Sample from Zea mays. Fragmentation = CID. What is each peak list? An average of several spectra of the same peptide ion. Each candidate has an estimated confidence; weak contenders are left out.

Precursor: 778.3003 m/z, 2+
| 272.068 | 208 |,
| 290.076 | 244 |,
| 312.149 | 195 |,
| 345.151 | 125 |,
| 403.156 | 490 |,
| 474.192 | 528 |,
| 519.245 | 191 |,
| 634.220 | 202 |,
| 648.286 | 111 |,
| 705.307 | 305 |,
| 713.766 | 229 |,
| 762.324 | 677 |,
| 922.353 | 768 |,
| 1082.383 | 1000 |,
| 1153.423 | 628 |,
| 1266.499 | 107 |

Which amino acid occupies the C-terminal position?
Arginine, symbol R.

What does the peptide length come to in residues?
It contains 13 residues.

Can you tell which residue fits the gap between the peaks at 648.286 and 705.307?
Gap: 57.021 | Match: glycine (G) | Residue mass: 57.021

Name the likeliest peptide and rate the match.
(ac)-SC(cam)LAC(cam)C(cam)GGEDTQR
Confidence: 0.99

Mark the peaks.
y4 at 519.25, y5 at 648.29, y6 at 705.31, y7 at 762.32, y8 at 922.35, y9 at 1082.38, y10 at 1153.42, y11 at 1266.50, y12²⁺ at 713.77, b2 at 290.08, b3 at 403.16, b4 at 474.19, b5 at 634.22, b2-H2O at 272.07, internal C(cam)LA at 345.15